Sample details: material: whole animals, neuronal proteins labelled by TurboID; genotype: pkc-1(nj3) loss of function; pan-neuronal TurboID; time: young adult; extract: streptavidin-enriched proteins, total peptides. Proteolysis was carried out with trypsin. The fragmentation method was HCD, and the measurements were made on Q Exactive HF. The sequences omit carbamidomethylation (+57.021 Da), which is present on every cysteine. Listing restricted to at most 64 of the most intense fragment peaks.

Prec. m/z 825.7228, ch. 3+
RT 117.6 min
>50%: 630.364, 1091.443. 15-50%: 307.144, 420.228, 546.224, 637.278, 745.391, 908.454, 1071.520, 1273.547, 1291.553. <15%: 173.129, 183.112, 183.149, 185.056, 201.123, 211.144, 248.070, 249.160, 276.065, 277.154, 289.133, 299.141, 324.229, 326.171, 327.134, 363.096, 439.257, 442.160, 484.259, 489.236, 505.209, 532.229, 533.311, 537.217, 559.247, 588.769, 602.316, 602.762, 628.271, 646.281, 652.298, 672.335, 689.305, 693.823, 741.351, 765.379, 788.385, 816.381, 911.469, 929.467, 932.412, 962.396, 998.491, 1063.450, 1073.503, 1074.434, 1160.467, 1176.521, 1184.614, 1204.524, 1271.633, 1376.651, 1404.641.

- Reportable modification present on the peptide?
  No modifications to list.

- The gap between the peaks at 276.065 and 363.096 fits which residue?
  Between the peaks lies a gap of 87.031, matching serine (S), for which the residue mass is 87.032.

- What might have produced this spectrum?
  1) CDSGIREGSEISIYYDPLICK | high

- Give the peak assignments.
  307.144: y2 | 420.228: y3 | 533.311: y4 | 630.364: y5 | 745.391: y6 | 908.454: y7 | 1071.520: y8 | 1271.633: y10 | 276.065: b2 | 363.096: b3 | 689.305: b6 | 962.396: b9 | 1091.443: b10 | 546.224: b10 2+ | 1204.524: b11 | 602.762: b11 2+ | 1291.553: b12 | 646.281: b12 2+ | 1404.641: b13 | 289.133: y2-H2O | 537.217: b10-H2O 2+ | 1273.547: b12-H2O | 637.278: b12-H2O 2+ | 693.823: b13-H2O 2+ | 248.070: a2 | 1063.450: a10 | 1376.651: a13 | 173.129: internal-IS-CO | 183.112: internal-IS-H2O | 183.149: internal-PL-CO | 201.123: internal-IS | 211.144: internal-PL | 249.160: internal-IY-CO | 277.154: internal-IY | 299.141: internal-YY-CO | 324.229: internal-PLI | 326.171: internal-DPL | 327.134: internal-YY | 439.257: internal-DPLI | 442.160: internal-YYD | 484.259: internal-PLIC | 489.236: internal-YDPL

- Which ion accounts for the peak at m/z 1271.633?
  The ion at m/z 1271.633 is y10, corresponding to the last 10 residues (SIYYDPLICK), charge 1+.

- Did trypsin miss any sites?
  1 missed, following R6.

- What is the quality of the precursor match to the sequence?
  The calculated value is m/z 825.7225, and the resulting error is +0.3 ppm.

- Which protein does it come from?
  Propionyl-CoA carboxylase alpha chain, mitochondrial (pcca-1, Q19842), residues 417 to 437.